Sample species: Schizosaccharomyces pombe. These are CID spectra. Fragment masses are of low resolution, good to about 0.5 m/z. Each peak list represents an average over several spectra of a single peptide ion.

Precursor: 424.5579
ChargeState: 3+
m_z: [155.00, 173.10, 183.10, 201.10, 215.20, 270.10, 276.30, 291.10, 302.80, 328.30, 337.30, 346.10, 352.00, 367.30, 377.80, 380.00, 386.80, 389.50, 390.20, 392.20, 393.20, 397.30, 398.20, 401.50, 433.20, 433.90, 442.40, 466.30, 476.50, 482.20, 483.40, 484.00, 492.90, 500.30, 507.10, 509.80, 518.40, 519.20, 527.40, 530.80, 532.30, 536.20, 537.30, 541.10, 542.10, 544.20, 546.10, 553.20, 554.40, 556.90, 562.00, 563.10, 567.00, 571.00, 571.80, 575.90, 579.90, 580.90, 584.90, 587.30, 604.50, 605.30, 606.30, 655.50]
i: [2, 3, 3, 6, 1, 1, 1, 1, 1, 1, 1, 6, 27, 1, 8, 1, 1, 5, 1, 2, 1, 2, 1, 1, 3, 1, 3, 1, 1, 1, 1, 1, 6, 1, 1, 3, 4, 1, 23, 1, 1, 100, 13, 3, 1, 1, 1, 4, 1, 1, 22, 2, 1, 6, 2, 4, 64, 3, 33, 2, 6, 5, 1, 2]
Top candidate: LSSTEVHNISGK - very strong
Elemental formula: C53H90N16O20
Share of listed intensity explained: 59%
Bond coverage: 4 of 11
From protein: Protein arginine N-methyltransferase skb1 (skb1, P78963)
Stretches of unproven order: E5-K12
Annotated peaks: 442.40: y8^2, 492.90: y9^2, 536.20: y10^2, 579.90: y11^2, 201.10: b2, 389.50: b4, 527.40: y10-H2O^2, 352.00: y10-H2O^3, 377.80: b7^2 or y7^2